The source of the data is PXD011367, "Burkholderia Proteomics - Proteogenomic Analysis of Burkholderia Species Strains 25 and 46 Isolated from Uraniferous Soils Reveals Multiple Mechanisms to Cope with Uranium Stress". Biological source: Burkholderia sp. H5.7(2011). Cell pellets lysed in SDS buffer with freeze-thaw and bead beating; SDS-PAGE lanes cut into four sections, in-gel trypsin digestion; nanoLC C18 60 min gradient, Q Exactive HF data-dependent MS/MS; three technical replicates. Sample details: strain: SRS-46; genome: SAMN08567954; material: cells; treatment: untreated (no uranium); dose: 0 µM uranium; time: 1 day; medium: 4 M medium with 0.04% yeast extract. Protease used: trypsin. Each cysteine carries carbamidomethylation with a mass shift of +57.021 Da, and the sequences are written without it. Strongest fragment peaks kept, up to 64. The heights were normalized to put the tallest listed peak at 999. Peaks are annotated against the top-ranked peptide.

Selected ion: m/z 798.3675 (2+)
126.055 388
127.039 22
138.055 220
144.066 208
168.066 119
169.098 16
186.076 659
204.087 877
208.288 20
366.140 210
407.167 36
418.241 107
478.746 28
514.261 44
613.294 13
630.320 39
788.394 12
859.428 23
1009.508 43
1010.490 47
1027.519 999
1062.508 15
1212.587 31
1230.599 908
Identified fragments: [(138.055, "HexNAc fragment"), (144.066, "HexNAc fragment"), (168.066, "HexNAc-2H2O"), (169.098, "b(2)"), (186.076, "HexNAc-H2O"), (204.087, "HexNAc"), (366.140, "HexHexNAc"), (418.241, "y(4)"), (478.746, "y(10)++"), (514.261, "Y0++"), (613.294, "y(6)-NH3"), (630.320, "y(6)"), (788.394, "y(8)"), (859.428, "y(9)"), (1027.519, "Y0"), (1230.599, "Y1")]
Best candidate: APASAPDATAR plus O-linked sugar of composition HexNAc2Hex1 (+568.212 Da), site not determined [strong]